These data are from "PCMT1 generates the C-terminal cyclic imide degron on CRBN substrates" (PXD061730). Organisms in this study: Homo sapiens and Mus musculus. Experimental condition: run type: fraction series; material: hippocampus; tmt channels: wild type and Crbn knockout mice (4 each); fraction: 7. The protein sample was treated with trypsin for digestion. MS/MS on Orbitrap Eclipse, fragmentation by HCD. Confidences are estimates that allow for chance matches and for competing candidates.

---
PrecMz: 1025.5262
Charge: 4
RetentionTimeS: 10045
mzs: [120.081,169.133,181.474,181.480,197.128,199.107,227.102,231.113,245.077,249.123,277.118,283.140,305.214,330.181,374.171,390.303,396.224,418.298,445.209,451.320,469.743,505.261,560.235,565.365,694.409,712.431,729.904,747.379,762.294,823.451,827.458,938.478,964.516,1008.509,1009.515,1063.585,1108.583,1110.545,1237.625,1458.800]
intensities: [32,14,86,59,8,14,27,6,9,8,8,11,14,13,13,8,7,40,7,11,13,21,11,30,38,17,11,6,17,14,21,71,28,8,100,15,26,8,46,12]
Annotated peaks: 451.32 y1 +K[+304.2071], 712.43 y3 +FN, 827.46 y4 +D, 964.52 y5 +H, 1063.59 y6 +V, 1458.80 y10, 729.90 y10(2+), 1110.55 y17(2+), 418.30 b1 +[+304.2071]-I, 565.37 b2 +F, 694.41 b3 +E, 823.45 b4 +E, 938.48 b5 +D, 1009.52 b6 +A, 1108.58 b7 +V, 1237.63 b8 +E, 390.30 a1, 169.13 int VP-CO, 197.13 int VP, 199.11 int PE-CO, 227.10 int PE, 245.08 int ED, 249.12 int FE-CO, 277.12 int FE, 283.14 int PAN, 374.17 int PEF, 396.22 int PANI, 445.21 int PEFA, 560.24 int PEFAD, 120.08 imm. F, 305.21 tag ion
Best candidate: [+304.2071]-IFEEDAVEFISVPVPEFADSDPANIVHDFNK[+304.2071] (prob. 0.99)
Modified residues: a TMTpro tag on the N-terminus and a TMTpro tag on K31 | Formula: C176[13C]14H282N38[15N]4O58 | Mass error: -0.1 ppm | Cleavages seen: 15 of 30 | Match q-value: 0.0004 | From protein: Integral membrane protein 2B (Itm2b, O89051) | Protein positions: 121-151 | Stretches of unproven order: F9-V14, P15-D21, P22-I25, F29-N30